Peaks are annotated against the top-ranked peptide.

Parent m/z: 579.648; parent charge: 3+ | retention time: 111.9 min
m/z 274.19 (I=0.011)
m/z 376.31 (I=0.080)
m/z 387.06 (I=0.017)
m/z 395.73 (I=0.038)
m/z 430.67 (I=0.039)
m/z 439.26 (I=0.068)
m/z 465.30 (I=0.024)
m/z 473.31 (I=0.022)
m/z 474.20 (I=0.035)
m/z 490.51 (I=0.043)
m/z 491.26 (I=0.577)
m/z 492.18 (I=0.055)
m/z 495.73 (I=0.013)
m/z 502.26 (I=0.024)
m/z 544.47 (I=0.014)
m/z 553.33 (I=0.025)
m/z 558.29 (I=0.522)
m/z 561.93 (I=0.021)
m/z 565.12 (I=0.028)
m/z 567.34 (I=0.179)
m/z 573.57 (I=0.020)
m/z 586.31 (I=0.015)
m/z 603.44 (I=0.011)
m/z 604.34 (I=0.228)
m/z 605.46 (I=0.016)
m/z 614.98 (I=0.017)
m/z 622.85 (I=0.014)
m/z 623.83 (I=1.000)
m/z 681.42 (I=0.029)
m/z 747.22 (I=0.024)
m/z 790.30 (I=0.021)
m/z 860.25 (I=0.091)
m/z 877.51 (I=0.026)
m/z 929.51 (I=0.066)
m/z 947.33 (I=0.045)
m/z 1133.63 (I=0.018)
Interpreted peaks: 376.31 (y1) | 491.26 (y2) | 604.34 (y3) | 790.30 (y4) | 395.73 (y4(2+)) | 877.51 (y5) | 439.26 (y5(2+)) | 747.22 (b4) | 860.25 (b5) | 947.33 (b6) | 567.34 (b7(2+)) | 623.83 (b8(2+)) | 681.42 (b9(2+)) | 473.31 (y2-H2O) | 929.51 (b6-H2O) | 465.30 (b6-H2O(2+)) | 558.29 (b7-H2O(2+)) | 573.57 (prec-H2O(3+)) | 492.18 (y2 isotope) | 605.46 (y3 isotope)
Sequence: [+229.1629]-C[+57.0215]N[+0.9840]EIISWLDK[+229.1629] 95%
Share of listed intensity explained: 90%; Bonds covered: 6 of 9; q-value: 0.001; Organism: Mus musculus; Measured neutral mass: 1735.922 Da; Residues the ladder does not order: C1-I4

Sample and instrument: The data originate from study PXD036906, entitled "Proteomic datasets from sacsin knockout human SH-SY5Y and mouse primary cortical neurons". Species sampled: Mus musculus. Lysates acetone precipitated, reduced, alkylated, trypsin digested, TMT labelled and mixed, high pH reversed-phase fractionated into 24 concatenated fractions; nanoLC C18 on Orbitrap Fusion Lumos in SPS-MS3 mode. Digestion: trypsin. The experiment used CID for fragmentation. The fragment scans are low resolution (about ±0.5 m/z).